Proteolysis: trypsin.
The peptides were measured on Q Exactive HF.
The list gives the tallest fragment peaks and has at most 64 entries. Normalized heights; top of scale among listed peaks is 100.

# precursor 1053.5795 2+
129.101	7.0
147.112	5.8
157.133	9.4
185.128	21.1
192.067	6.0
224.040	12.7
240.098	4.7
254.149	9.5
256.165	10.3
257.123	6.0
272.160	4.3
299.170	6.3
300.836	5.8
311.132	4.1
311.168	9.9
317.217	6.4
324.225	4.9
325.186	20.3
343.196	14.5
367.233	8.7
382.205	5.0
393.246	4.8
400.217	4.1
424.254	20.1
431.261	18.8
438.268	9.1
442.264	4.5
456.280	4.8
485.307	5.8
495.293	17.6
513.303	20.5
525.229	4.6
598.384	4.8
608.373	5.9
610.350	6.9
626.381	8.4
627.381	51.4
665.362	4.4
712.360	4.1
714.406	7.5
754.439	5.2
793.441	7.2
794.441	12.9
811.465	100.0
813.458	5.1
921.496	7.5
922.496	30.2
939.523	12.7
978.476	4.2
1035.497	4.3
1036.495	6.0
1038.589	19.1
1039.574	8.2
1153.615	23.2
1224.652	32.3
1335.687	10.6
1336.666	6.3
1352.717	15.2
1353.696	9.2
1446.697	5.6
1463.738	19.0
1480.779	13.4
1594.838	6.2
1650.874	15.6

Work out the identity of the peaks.
129.101  y1-18
147.112  y1
157.133  a2
185.128  b2
254.149  int. LAS-18
256.165  b3
257.123  int. QQ
272.160  int. LAS
299.170  int. GIQ
311.168  int. PVN
317.217  y3
325.186  b4-18
343.196  b4
431.261  y4
438.268  b5-18
456.280  b5
485.307  a6
495.293  b6-18
513.303  b6
608.373  b7-18
610.350  y6-17
626.381  b7
627.381  y6
714.406  y7
754.439  b8
794.441  y8-17
811.465  y8
922.496  y9-17
939.523  y9
1038.589  y10
1153.615  y11
1224.652  y12
1335.687  y13-17
1352.717  y13
1463.738  y14-17
1480.779  y14
1650.874  y16

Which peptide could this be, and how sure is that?
1. ALASLGIQQADVQPSPVNGLK [99%]

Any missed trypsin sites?
The peptide contains none.

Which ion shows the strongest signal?
You are looking at y8 at m/z 811.465, which corresponds to the last 8 residues (PSPVNGLK), charge 1+.